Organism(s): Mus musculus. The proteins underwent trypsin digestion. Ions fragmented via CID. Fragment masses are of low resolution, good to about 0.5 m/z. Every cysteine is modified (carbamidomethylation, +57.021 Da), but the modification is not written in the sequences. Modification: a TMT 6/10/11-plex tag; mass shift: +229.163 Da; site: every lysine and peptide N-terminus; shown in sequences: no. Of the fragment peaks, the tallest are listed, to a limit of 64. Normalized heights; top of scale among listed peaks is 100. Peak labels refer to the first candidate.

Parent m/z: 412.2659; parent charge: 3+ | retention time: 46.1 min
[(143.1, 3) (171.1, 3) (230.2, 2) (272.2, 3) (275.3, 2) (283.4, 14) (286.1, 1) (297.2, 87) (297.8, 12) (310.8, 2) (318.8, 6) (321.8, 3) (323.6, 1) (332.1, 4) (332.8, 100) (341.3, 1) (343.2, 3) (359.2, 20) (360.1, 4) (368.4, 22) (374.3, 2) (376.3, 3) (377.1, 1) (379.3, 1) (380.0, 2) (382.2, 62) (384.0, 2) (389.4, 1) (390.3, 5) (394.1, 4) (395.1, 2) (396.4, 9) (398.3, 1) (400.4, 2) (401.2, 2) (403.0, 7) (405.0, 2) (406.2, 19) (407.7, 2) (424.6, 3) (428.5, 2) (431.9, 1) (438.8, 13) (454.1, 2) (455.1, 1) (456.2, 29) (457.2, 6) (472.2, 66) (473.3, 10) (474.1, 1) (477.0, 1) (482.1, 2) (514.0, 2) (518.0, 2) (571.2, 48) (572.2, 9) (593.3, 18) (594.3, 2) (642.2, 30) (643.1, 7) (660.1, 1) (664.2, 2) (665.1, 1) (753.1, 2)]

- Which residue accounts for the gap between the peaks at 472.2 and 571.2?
  Gap 99.0: valine (V), residue mass 99.1.

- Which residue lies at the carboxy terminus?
  Arginine [R].

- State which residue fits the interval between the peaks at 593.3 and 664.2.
  Spacing 70.9 -> alanine (A), residue mass 71.0.

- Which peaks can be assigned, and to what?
  272.2 (y2 +PR) | 359.2 (y3 +S) | 472.2 (y4 +L) | 571.2 (y5 +V) | 642.2 (y6 +A) | 321.8 (y6++) | 390.3 (y7++ +H) | 343.2 (b1 +L) | 456.2 (b2 +L) | 593.3 (b3 +H) | 297.2 (b3++) | 664.2 (b4 +A) | 332.8 (b4++) | 382.2 (b5++ +V) | 438.8 (b6++ +L) | 406.2 (p-H2O+++) | 360.1 (y3 M+1) | 457.2 (b2 M+1) | 473.3 (y4 M+1) | 572.2 (y5 M+1) | 594.3 (b3 M+1) | 643.1 (y6 M+1) | 665.1 (b4 M+1)

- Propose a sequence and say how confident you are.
  LLHAVLSPR [very strong]

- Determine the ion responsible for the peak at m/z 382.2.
  At m/z 382.2 the ion is b5++, which denotes the first 5 residues (LLHAV), charge 2+.

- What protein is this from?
  Regulator of G protein signaling 7 (Rgs7, Q80XD3), residues 459 to 467.

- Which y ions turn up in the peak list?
  y2, y3, y4, y5, y6 and y7.